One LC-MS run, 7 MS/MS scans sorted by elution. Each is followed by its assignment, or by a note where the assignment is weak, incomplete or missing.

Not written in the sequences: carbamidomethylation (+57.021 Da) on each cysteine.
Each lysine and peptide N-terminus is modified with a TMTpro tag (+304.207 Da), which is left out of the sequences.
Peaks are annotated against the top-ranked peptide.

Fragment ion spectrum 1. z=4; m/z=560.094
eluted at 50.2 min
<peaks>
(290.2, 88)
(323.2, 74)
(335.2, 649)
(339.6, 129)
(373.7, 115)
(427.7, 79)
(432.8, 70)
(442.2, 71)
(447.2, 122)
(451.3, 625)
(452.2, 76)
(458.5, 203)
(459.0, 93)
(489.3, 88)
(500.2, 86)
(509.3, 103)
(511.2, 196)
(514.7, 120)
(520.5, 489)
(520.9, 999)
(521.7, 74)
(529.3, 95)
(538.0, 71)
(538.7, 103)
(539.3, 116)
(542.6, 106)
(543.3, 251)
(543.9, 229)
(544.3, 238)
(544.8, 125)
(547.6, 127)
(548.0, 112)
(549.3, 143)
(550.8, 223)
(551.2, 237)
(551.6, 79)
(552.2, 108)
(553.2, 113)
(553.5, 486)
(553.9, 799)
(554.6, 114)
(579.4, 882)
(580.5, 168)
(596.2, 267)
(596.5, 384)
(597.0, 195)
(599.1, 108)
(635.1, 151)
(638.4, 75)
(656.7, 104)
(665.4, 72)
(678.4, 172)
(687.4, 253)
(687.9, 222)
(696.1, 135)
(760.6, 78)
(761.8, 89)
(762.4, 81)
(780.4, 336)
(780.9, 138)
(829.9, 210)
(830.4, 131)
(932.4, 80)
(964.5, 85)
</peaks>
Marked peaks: 432.8 (y4 2+), 451.3 (y1), 452.2 (y1 isotope), 520.9 (b8 3+), 538.0 (y6-H2O 2+), 553.9 (b9 3+), 579.4 (y2), 580.5 (y2 isotope), 596.5 (b10 3+), 638.4 (b6 2+), 678.4 (y3), 687.4 (b7 2+), 780.4 (b8 2+), 829.9 (b9 2+)
Assignment: KHTLGEVWVQK (moderate)

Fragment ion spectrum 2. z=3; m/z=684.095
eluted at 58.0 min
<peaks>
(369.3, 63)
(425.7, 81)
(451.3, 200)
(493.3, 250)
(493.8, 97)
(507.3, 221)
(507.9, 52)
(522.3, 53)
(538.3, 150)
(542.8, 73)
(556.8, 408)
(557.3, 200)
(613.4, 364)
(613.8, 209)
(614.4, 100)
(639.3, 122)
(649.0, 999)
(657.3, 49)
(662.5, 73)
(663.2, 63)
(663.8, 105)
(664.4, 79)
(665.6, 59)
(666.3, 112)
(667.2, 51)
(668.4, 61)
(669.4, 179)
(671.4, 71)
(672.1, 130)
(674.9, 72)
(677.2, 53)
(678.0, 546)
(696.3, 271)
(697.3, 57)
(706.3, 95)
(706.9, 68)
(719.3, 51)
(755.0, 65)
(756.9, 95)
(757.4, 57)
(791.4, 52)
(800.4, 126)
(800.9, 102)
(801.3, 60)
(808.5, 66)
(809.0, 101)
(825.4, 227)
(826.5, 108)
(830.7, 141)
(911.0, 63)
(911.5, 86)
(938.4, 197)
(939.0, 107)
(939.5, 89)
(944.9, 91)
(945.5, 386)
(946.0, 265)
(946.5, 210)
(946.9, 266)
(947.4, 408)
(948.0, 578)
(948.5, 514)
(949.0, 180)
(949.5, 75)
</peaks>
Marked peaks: 369.3 (b1 2+), 425.7 (b2 2+), 451.3 (y1), 507.3 (b3 2+), 538.3 (y2), 556.8 (b4 2+), 613.4 (b5 2+), 639.3 (y3), 657.3 (y9 2+), 696.3 (y4), 697.3 (y4 isotope), 706.3 (b7 2+), 756.9 (b8 2+), 800.4 (b9 2+), 825.4 (y5), 826.5 (y5 isotope)
Assignment: KIYVIEGTSK (very strong)
PTMs: only the fixed ones
Theoretical neutral mass: 2049.2656 Da
Cleavages seen: 9 of 9
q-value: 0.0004
Species: Homo sapiens

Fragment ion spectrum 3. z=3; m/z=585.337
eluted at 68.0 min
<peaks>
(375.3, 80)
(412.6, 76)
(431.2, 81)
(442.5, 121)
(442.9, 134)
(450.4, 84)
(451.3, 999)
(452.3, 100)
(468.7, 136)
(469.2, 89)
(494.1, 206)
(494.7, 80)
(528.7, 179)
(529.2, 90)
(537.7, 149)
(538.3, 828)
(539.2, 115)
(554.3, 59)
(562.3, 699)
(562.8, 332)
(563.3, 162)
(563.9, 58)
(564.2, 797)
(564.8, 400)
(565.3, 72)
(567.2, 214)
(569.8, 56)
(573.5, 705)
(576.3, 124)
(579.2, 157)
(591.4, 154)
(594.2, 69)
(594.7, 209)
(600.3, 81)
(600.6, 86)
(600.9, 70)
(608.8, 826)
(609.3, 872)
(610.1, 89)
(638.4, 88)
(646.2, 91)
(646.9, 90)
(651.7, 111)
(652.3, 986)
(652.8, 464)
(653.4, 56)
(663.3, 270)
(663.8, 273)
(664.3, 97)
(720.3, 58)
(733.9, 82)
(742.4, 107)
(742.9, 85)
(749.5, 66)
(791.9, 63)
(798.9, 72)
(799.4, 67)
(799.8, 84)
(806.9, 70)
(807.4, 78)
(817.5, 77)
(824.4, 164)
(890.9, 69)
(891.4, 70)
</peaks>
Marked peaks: 412.6 (b5 2+), 451.3 (y1), 452.3 (y1 isotope), 494.1 (b6 2+), 537.7 (b7 2+), 538.3 (y2), 564.2 (b8-H2O 2+), 573.5 (b8 2+), 591.4 (y3-H2O), 608.8 (b9 2+ or y9 2+), 609.3 (y3), 652.3 (b10 2+), 663.3 (y4-NH3), 749.5 (y5-H2O), 824.4 (b5)
Assignment: YATALYSAASK (strong)
PTMs: only the fixed ones
Theoretical neutral mass: 1752.9907 Da
Cleavages seen: 6 of 10
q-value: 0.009
Species: Homo sapiens

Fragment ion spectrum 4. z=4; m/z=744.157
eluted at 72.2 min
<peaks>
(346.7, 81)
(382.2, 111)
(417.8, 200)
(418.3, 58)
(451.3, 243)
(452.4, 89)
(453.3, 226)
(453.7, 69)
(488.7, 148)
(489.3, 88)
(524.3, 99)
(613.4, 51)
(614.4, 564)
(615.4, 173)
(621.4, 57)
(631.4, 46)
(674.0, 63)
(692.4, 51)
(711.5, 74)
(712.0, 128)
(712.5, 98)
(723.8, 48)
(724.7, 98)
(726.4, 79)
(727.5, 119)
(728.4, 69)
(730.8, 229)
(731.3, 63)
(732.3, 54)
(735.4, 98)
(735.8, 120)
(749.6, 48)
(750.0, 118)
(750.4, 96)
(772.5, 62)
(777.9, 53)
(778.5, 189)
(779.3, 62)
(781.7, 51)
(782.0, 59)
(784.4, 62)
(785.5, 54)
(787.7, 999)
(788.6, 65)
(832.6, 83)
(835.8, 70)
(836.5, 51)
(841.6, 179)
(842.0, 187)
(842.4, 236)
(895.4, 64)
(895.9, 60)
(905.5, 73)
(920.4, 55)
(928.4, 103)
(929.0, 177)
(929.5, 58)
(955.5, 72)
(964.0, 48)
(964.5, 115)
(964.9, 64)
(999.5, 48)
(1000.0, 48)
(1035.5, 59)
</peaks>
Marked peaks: 451.3 (y1 or a2), 614.4 (y2), 615.4 (y2 isotope), 621.4 (b4), 692.4 (b5), 712.0 (b20 3+), 727.5 (y3), 728.4 (y3 isotope), 730.8 (b21 3+), 750.0 (b22 3+), 784.4 (y4), 787.7 (b23 3+), 832.6 (y23 3+), 841.6 (y5), 842.0 (b24 3+), 905.5 (b8), 929.0 (y14 2+), 964.5 (y15 2+), 999.5 (y16 2+)
Assignment: SSAAAAAAAAAGQIHHVTQNGGLYK (very strong)
PTMs: only the fixed ones
Theoretical neutral mass: 2972.6077 Da
Cleavages seen: 12 of 24
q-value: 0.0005
Species: Homo sapiens

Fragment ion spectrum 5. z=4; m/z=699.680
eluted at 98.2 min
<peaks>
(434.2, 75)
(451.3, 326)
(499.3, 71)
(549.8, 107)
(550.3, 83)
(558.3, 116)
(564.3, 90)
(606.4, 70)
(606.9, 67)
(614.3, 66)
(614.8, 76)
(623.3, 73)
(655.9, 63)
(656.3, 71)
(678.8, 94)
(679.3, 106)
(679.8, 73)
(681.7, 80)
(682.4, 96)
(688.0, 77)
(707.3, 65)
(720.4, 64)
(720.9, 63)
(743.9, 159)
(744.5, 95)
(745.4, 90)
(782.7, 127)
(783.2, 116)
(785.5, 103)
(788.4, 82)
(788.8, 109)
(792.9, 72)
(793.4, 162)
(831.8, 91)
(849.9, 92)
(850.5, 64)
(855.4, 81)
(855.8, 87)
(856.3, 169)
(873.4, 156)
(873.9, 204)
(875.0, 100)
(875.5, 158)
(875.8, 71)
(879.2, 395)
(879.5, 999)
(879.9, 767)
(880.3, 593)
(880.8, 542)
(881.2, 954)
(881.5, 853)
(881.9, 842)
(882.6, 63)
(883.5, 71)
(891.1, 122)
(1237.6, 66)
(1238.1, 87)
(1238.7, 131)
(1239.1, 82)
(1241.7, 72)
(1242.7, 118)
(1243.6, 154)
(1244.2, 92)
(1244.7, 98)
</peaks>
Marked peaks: 434.2 (b1), 451.3 (y1), 499.3 (y3 2+), 606.4 (y5 2+), 614.3 (b5 2+), 655.9 (y6 2+), 679.3 (b6 2+), 682.4 (b3), 720.4 (y7 2+), 743.9 (b7 2+), 785.5 (y8 2+), 788.4 (y12 3+), 793.4 (b8 2+), 849.9 (b9 2+), 883.5 (y2), 891.1 (b10-H2O 2+)
Assignment: EFTKLEEVLTNKK (strong)
PTMs: only the fixed ones
Theoretical neutral mass: 2794.6951 Da
Cleavages seen: 10 of 12
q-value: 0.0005
Species: Homo sapiens

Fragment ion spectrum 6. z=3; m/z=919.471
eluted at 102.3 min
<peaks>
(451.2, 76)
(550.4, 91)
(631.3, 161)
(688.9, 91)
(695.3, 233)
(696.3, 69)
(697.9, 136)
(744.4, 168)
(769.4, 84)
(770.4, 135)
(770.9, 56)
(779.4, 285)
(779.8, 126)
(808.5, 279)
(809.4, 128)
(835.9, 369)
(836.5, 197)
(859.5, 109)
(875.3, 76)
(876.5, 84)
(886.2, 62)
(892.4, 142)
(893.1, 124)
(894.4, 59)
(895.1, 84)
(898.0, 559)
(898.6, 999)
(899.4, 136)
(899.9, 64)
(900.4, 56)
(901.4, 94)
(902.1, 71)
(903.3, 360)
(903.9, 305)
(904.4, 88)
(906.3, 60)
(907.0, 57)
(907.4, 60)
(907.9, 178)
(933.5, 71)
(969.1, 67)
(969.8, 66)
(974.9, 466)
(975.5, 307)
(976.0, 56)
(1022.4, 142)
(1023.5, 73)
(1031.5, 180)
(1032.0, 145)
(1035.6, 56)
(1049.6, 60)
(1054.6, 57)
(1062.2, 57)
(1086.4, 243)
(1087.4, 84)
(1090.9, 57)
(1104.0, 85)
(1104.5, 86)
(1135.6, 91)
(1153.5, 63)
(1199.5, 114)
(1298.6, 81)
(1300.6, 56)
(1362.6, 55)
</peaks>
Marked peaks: 451.2 (y3-H2O), 688.9 (b10-H2O 2+), 695.3 (y5), 696.3 (y5 isotope), 697.9 (b10 2+), 770.4 (b11-H2O 2+), 779.8 (b11 2+), 808.5 (y6), 809.4 (y6 isotope), 835.9 (b12 2+), 906.3 (y7-NH3), 974.9 (b14 2+), 1022.4 (b6 or b15-H2O 2+), 1031.5 (b15 2+), 1086.4 (y8), 1087.4 (y8 isotope), 1135.6 (b7), 1199.5 (y9), 1362.6 (y10)
Assignment: RFQAQSLGTTYIYDIPEM[+15.9949]FR (strong)
PTMs: oxidation on M18
Theoretical neutral mass: 2755.3964 Da
Cleavages seen: 6 of 19
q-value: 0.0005
Species: Homo sapiens

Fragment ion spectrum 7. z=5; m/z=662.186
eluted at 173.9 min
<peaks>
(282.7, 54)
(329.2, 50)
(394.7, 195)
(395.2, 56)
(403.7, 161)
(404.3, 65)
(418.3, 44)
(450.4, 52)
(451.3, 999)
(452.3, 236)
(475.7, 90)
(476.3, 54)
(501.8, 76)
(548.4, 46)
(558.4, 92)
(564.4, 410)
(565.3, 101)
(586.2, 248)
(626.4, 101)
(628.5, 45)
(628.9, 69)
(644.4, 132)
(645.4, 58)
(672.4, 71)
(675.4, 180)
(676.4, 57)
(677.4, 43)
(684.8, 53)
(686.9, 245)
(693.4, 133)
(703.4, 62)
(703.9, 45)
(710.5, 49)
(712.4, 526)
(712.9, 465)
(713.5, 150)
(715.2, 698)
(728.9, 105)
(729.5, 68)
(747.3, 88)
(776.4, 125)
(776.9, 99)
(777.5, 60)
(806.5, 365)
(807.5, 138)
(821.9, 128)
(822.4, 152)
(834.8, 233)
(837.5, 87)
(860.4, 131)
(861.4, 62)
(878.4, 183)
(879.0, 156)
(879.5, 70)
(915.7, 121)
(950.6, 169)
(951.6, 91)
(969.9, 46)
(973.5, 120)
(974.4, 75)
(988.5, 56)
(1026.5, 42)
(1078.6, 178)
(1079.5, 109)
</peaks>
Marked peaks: 282.7 (y2 2+), 418.3 (b1), 451.3 (y1), 452.3 (y1 isotope), 564.4 (y2), 565.3 (y2 isotope), 675.4 (b4-H2O), 676.4 (b4-H2O isotope), 693.4 (b4), 712.4 (y10 2+), 806.5 (b5), 807.5 (b5 isotope), 822.4 (b13 2+), 878.4 (b14 2+)
Assignment: ISTSLPVLDLIDAIQPGSINYDLLK (strong)
PTMs: only the fixed ones
Theoretical neutral mass: 3305.8983 Da
Cleavages seen: 8 of 24
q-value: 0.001
Species: Homo sapiens

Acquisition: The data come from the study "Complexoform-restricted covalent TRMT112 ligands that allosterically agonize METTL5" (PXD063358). Sample from Homo sapiens. Conditions of this sample: strain: Ramos; material: cells; extract: streptavidin enrichment of probe-labelled proteins (protein-directed ABPP); method: TMT multiplex, MS3, Orbitrap; multiplexed conditions: DMSO or competitors FWG-1A, FWG-1B, FWG-2A, FWG-2B (50 µM, 3 h) followed by alkyne probes FWG-3A, FWG-3B, FWG-4A, FWG-4B (10 µM, 1 h); fraction: 10. Proteolytic enzyme: trypsin. Tandem mass spectra were obtained by CID. Fragment masses are of low resolution, good to about 0.5 m/z.